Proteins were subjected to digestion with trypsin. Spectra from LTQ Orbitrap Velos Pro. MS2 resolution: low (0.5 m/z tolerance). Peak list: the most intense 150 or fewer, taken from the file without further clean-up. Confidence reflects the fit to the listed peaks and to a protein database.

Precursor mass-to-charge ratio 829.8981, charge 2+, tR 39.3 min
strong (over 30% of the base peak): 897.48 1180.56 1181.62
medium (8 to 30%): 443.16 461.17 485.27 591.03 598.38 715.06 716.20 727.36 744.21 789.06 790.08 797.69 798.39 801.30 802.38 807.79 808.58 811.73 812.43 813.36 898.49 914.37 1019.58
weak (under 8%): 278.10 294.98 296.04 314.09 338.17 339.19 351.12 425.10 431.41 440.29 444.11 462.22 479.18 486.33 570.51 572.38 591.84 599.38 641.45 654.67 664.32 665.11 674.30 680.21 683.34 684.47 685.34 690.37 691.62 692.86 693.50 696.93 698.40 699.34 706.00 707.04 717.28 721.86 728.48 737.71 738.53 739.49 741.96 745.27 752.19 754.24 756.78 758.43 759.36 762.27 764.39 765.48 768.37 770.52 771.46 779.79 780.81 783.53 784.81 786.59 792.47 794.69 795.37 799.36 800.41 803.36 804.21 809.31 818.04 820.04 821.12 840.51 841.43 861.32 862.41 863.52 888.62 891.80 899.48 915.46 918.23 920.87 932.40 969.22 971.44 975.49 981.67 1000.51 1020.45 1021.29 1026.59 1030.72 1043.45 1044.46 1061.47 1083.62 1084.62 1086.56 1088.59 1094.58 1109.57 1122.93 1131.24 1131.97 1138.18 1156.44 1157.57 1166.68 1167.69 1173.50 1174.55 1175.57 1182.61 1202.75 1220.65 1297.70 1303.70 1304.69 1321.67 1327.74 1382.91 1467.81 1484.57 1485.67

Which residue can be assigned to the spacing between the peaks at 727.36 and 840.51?
The match is leucine or isoleucine (L/I): gap 113.15, residue mass 113.08.

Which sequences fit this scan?
1. ETTM(+15.99)PWGLEIFYR | high, 99%

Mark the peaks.
1180.56 is y9, 1181.62 is y9 M+1, 897.48 is y7, 727.36 is y5, 485.27 is y3, 715.06 is y11²⁺, 898.49 is y7 M+1, 591.03 is y9²⁺, 914.37 is b8-H2O, 461.17 is b4-H2O, 744.21 is b6-H2O, 598.38 is y4, 801.30 is b7-H2O, 479.18 is b4, 728.48 is y5 M+1, 745.27 is b6-H2O M+1, 338.17 is y2, 1083.62 is y8, 1043.45 is b9-H2O, 840.51 is y6, 1484.57 is b12, 762.27 is b6, 486.33 is y3 M+1, 1174.55 is b10, 1084.62 is y8 M+1, 599.38 is y4 M+1, 462.22 is b4-H2O M+1, 841.43 is y6 M+1, 1044.46 is b9-H2O M+1, 932.40 is b8, 1327.74 is y10, 1321.67 is b11, 1175.57 is b10 M+1, 314.09 is b3-H2O, 1061.47 is b9, 1485.67 is b12 M+1, 915.46 is b8-H2O M+1

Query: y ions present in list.
y2, y3, y4, y5, y6, y7, y8, y9, y10 and y11.

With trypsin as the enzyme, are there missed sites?
No site was missed.